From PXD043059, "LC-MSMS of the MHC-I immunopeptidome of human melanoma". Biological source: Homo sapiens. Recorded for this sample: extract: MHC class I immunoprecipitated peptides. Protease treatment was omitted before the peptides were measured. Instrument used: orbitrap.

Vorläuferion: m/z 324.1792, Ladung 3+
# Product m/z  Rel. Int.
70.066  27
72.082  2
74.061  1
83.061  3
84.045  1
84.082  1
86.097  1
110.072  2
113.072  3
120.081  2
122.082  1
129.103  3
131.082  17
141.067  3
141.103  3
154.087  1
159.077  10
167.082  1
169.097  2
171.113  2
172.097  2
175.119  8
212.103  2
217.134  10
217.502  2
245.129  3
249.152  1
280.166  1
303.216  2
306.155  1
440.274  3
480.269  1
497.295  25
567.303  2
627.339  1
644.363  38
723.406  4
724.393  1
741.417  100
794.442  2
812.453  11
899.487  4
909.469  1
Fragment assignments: 70.066 = imm P; 84.082 = imm K-17; 110.072 = imm H; 120.081 = imm F; 131.082 = a2; 141.067 = b2-18; 141.103 = internal AP-28; 159.077 = b2; 169.097 = internal AP; 175.119 = y1; 212.103 = b3-18; 217.134 = internal PF-28; 245.129 = internal PF; 249.152 = y4(2+); 303.216 = y2; 440.274 = y3; 480.269 = y4-17; 497.295 = y4; 567.303 = internal PFGHK; 627.339 = y5-17; 644.363 = y5; 724.393 = y6-17; 741.417 = y6; 812.453 = y7; 899.487 = y8
Best match: ASAPFGHKR (prob. 0.99)
Mods: none; Calculated monoisotopic mass: 969.5144 Da; Matched intensity: 89%; Organism: Homo sapiens; Residues the ladder does not order: none